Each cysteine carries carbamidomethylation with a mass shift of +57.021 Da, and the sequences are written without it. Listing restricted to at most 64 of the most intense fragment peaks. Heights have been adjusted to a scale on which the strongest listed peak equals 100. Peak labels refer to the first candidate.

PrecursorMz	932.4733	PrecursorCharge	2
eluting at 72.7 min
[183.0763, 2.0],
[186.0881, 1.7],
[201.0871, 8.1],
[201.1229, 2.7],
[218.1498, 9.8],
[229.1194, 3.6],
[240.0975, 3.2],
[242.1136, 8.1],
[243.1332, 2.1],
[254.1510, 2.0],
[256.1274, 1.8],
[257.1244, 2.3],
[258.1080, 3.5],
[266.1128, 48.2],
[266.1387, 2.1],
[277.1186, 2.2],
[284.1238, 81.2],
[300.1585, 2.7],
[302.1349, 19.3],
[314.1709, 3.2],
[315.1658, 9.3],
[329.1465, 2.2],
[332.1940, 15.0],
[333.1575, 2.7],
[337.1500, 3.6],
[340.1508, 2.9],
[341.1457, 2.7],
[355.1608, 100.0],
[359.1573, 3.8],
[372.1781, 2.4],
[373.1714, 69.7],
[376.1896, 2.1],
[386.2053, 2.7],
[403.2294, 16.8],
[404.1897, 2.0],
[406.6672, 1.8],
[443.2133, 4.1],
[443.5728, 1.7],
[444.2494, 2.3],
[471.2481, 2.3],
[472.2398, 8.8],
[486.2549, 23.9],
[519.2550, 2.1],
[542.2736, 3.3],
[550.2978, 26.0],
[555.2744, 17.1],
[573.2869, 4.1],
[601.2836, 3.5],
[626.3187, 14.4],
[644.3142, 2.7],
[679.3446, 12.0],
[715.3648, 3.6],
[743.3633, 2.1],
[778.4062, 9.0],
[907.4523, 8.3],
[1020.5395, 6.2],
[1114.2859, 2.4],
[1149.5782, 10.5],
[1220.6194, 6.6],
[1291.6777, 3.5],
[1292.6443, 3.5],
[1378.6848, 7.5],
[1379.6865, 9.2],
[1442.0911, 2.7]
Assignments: y2 at 218.1498 | y3 at 332.1940 | y4 at 403.2294 | y5 at 550.2978 | y6 at 679.3446 | y7 at 778.4062 | y8 at 907.4523 | y9 at 1020.5395 | y10 at 1149.5782 | y11 at 1220.6194 | y13 at 1378.6848 | b2 at 201.0871 | b3 at 302.1349 | b4 at 373.1714 | b5 at 486.2549 | b6 at 573.2869 | b8 at 715.3648 | y2-NH3 at 201.1229 | y3-NH3 at 315.1658 | y4-NH3 at 386.2053 | b2-H2O at 183.0763 | b3-H2O at 284.1238 | b4-H2O at 355.1608 | b6-H2O at 555.2744 | b7-H2O at 626.3187 | internal-AN at 186.0881 | internal-EV at 229.1194 | internal-EL at 243.1332 | internal-ANA at 257.1244 | internal-EF at 277.1186 | internal-AEL at 314.1709 | internal-FAN at 333.1575 | internal-SAAE at 359.1573 | internal-ELE at 372.1781 | internal-VEF at 376.1896 | internal-FANA at 404.1897 | internal-AELE at 443.2133 | internal-ELEV at 471.2481 | y13 isotope at 1379.6865
Leading candidate: [Acetyl]-ASTALSAAELEVEFANAK, probability 0.99
Calculated monoisotopic mass: 1862.9262 Da; Matched intensity: 81%; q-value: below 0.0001; Neutral mass: 1862.932 Da; Residues the ladder does not order: A1-S2, A17-K18

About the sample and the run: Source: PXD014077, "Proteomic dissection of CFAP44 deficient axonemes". This sample is of Leishmania mexicana MHOM/GT/2001/U1103 origin. Conditions of this sample: strain: MHOM/GT/2001/U1103 Cas9 T7; material: flagellar skeletons (axonemes) of promastigotes; genotype: parental (Cas9 T7); extract: detergent- and salt-insoluble flagellar skeleton fraction. The digest was prepared with trypsin. The spectra come from Q Exactive, and fragmentation was by HCD.